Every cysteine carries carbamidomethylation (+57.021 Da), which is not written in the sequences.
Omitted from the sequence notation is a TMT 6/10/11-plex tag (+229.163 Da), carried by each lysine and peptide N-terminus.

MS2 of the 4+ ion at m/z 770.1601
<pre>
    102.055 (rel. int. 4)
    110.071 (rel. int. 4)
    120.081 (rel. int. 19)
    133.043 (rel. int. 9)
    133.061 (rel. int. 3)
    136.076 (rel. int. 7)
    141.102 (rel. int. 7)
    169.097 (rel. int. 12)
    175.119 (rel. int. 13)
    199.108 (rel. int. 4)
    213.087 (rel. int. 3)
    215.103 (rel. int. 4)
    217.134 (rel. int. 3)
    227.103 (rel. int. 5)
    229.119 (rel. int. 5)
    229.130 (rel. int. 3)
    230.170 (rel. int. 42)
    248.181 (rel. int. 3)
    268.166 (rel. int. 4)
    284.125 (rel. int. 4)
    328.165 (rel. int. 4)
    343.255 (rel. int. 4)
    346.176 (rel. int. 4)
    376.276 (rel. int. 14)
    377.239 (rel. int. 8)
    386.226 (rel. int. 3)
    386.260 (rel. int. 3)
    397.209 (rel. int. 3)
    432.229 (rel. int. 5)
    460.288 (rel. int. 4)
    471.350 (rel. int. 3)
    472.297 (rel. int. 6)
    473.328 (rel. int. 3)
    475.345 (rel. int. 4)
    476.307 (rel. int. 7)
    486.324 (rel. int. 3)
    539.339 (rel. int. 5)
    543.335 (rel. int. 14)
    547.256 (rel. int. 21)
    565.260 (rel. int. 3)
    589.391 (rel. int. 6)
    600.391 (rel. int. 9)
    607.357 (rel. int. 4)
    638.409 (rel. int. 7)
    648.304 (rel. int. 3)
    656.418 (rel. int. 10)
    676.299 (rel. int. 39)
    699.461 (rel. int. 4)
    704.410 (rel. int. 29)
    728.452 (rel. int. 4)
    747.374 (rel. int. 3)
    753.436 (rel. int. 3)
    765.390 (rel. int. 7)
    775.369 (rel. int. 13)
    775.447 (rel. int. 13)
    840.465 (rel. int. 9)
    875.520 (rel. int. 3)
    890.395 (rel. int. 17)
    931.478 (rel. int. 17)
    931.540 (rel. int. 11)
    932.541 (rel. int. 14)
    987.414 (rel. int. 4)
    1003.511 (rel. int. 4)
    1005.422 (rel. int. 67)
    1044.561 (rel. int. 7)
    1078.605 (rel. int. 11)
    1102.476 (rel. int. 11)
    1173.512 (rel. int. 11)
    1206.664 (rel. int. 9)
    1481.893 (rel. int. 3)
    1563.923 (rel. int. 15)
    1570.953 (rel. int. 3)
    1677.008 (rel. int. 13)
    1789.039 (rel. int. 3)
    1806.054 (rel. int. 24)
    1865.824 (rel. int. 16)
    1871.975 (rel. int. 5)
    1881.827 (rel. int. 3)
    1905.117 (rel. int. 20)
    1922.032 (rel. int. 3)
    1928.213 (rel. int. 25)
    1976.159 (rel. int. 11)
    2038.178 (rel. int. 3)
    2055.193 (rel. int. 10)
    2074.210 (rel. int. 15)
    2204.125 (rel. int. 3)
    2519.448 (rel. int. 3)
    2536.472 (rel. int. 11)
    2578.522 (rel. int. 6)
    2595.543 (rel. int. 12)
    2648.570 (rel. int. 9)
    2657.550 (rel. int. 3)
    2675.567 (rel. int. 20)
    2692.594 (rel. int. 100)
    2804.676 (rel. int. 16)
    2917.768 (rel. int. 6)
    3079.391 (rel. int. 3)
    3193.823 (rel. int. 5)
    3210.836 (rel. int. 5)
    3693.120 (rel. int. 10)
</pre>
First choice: SDDEVDDPAVELKQFGVAPFTIAR
Probability: 99%
Next best: none
PTMs: only the fixed ones; Formula: C132[13C]8H219N31[15N]2O44; Backbone bonds with an ion: 20 of 23; Precursor neutral mass: 3076.611 Da
Ion assignments: 102.055: imm E, 120.081: imm F, 141.102: int. PA-CO, 169.097: int. PA, 175.119: y1, 213.087: int. DP, 215.103: int. VD, 229.119: int. EV, 229.130: y2-NH3, 230.170: whole tag, 268.166: int. PAV, 284.125: int. DPA, 328.165: int. PFT-H2O, 346.176: int. PFT, 397.209: int. PAVE, 432.229: b2, 460.288: y4, 471.350: int. LK, 486.324: int. KQ, 547.256: b3, 600.391: int. ELK, 607.357: y5, 648.304: a4, 676.299: b4, 699.461: int. VELK, 704.410: y6, 728.452: int. ELKQ, 747.374: a5, 775.369: b5, 775.447: y7, 890.395: b6, 931.540: y9, 987.414: b7-H2O, 1005.422: b7, 1078.605: y10, 1102.476: b8, 1173.512: b9, 1206.664: y11, 1563.923: y12, 1677.008: y13, 1806.054: y14, 1871.975: b13, 1905.117: y15, 1976.159: y16, 2055.193: y17-H2O, 2204.125: b16

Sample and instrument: The sample under study is from Homo sapiens. Recorded for this sample: material: esophageal biopsy; multiplexed: Barrett's esophagus, paired adjacent normal and non-Barrett's control biopsies. Digestion protease: trypsin. Tandem mass spectra were obtained on Q Exactive HF-X. Note that fragments of known charge are reported as if singly charged.